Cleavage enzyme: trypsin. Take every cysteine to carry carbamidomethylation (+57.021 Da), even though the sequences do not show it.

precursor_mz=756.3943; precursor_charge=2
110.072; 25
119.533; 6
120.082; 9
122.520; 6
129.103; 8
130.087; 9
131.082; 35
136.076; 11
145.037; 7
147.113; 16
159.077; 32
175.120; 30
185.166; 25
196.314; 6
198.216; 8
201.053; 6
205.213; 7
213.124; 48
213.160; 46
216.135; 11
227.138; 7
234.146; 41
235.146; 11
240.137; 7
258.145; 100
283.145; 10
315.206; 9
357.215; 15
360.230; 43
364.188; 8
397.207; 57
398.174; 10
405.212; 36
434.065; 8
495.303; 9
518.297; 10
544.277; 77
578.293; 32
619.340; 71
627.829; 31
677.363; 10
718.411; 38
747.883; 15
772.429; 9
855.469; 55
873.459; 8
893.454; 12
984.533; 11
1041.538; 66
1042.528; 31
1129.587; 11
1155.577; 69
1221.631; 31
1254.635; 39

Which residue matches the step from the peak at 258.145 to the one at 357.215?
Subtraction gives 99.070, which matches the residue mass of valine (V) (99.068).

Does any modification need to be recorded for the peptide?
No modification to report.

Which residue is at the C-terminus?
Arginine (R)

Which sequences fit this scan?
SAVVNGEHVTITER
Conf.: 99%

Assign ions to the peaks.
| m/z | ion |
|---|---|
| 175.120 | y1 |
| 405.212 | y3 |
| 518.297 | y4 |
| 619.340 | y5 |
| 718.411 | y6 |
| 855.469 | y7 |
| 1041.538 | y9 |
| 1155.577 | y10 |
| 578.293 | y10++ |
| 1254.635 | y11 |
| 627.829 | y11++ |
| 677.363 | y12++ |
| 159.077 | b2 |
| 258.145 | b3 |
| 357.215 | b4 |
| 893.454 | b9 |
| 240.137 | b3-H2O |
| 131.082 | a2 |
| 747.883 | p-NH3++ |
| 110.072 | H immonium |

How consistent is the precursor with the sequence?
m/z (calc) = 756.3943; error = +0.1 ppm.

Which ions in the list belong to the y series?
y1, y3, y4, y5, y6, y7, y9, y10, y11 and y12.